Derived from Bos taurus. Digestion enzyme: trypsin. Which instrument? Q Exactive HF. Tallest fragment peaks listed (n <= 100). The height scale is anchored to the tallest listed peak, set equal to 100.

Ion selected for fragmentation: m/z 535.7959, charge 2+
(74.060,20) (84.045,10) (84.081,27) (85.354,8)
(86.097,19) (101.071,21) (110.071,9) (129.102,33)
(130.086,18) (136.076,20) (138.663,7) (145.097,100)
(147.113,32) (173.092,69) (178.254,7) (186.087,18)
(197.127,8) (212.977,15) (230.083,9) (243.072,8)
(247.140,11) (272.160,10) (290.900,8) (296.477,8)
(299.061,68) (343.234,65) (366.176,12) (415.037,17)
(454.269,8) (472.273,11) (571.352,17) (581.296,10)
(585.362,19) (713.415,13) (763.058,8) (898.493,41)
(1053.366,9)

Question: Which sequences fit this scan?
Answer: TAGQQLEPVK
Reliability: near certain, 99%

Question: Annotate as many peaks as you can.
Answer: a1 74.060 | E-H2O immonium 84.045 | K-NH3 immonium 84.081 | L/I immonium 86.097 | Q immonium 101.071 | y1-H2O 129.102 | y1-NH3 130.086 | a2 145.097 | y1 147.113 | b2 173.092 | internal GQ 186.087 | internal PV 197.127 | y3 343.234 | y4-H2O 454.269 | y4 472.273 | b6-H2O 581.296 | y5 585.362 | y6 713.415 | y8 898.493